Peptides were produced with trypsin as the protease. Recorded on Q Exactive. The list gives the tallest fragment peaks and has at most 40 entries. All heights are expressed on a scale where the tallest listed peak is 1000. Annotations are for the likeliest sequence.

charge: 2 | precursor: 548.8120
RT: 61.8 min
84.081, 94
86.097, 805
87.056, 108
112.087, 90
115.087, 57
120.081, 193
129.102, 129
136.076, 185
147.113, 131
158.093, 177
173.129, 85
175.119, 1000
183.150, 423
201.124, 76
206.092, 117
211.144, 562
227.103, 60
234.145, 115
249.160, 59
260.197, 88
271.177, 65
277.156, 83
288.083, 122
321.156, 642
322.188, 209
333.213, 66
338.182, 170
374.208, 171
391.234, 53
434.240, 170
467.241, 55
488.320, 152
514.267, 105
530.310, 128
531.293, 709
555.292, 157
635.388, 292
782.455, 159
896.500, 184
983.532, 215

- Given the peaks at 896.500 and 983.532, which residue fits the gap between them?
  The spacing of 87.032 matches serine (S), whose residue mass is 87.032.

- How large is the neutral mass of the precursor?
  The calculation (m/z − 1.00728) × 2 returns 1095.609 Da.

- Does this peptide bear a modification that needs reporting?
  None.

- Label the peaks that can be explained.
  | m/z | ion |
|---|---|
| 175.119 | y1 |
| 86.097 | immonium L/I |
| 635.388 | y5 |
| 983.532 | y8 |
| 120.081 | immonium F |
| 896.500 | y7 |
| 158.093 | y1-17 |
| 782.455 | y6 |
| 488.320 | y4 |
| 87.056 | immonium N |
| 112.087 | immonium R-17 |
| 173.129 | a2 |
| 201.124 | b2 |
| 271.177 | y2-17 |

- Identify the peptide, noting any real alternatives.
  1. LSNFFTVLR [0.99]

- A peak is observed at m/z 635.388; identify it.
  m/z 635.388 is assigned as y5, that is, the last 5 residues (FTVLR), charge 1+.